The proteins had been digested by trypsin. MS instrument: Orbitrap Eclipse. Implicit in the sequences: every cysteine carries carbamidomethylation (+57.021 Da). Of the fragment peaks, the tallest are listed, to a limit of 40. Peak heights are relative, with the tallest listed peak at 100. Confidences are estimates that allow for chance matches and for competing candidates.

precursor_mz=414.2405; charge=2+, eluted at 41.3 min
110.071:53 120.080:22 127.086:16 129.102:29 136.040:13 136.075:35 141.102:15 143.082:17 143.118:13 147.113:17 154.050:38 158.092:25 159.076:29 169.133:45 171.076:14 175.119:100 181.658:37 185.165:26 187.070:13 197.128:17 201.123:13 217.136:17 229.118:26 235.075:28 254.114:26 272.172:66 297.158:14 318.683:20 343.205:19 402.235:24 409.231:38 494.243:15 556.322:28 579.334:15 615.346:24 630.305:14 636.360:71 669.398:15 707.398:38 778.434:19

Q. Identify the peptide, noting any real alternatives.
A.
#1 ASLNVPAR 0.98

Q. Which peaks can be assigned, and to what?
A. y1 at 175.119, b2 at 159.076, y5 at 556.322, y1-17 at 158.092, y3 at 343.205, y6 at 669.398
Further peaks fit a co-eluting peptide: SM(ox)IDAAGGLHPR, 3+, precursor 414.21. Ions: b2 at 235.075, y2 at 272.172, y3 at 409.231, y5 at 579.334, y6 at 636.360, y7 at 707.398, y8 at 778.434